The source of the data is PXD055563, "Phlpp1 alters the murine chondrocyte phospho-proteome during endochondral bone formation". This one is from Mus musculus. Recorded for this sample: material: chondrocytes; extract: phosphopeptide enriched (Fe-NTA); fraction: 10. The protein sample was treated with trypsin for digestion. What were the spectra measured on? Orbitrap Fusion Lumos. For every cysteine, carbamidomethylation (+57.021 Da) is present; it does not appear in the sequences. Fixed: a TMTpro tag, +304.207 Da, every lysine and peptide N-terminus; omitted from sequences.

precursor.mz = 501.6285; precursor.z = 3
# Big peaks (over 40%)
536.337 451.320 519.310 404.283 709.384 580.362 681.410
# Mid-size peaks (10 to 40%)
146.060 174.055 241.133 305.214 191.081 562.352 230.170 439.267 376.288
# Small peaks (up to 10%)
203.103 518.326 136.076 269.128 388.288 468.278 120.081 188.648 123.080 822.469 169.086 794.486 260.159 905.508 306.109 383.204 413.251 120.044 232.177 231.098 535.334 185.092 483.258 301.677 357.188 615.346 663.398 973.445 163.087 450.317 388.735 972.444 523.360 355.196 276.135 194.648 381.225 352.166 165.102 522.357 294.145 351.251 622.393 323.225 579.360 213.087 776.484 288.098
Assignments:
mz,ion
451.320,y1
404.283,b1
519.310,b2
376.288,a1
136.076,imm(Y)
305.214,tag ion
Assignment: VDYEQIK
Reliability: 70%